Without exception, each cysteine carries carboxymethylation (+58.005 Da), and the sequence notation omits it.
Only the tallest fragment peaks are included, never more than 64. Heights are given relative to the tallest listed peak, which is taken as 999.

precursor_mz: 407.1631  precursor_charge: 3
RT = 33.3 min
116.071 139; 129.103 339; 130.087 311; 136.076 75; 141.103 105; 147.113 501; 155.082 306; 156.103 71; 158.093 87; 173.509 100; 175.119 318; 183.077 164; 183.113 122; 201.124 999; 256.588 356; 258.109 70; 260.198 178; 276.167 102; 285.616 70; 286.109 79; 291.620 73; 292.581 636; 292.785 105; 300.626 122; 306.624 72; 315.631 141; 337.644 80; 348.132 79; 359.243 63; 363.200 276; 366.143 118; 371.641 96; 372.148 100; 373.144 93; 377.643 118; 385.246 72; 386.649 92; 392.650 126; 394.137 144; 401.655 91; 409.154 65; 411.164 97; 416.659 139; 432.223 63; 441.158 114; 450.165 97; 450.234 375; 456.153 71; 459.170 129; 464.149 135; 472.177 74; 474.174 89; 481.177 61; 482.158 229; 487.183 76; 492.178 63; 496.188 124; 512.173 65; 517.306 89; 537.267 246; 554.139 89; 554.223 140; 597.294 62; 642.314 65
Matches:
  DLDSDVSSSTR plus a calcium ion in place of two protons (+37.947 Da), site not determined: 90%
Source protein: Paramyosin (MEDL_24660, A0A8S3RM96)
Location: 7-17
Observed mass: 1218.467 Da
Fragment ions: 158.093 (y1-NH3), 175.119 (y1), 201.124 (a2), 276.167 (y2), 292.785 (y8 3+), 363.200 (y3), 386.649 (y7-NH3 2+), 432.223 (y4-H2O), 450.234 (y4), 487.183 (y9-H2O 2+), 496.188 (y9 2+), 537.267 (y5)

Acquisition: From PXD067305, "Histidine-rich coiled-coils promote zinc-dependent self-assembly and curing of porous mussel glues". Species of origin: Mytilus edulis. The sample was digested using trypsin. Instrument used: Orbitrap Fusion.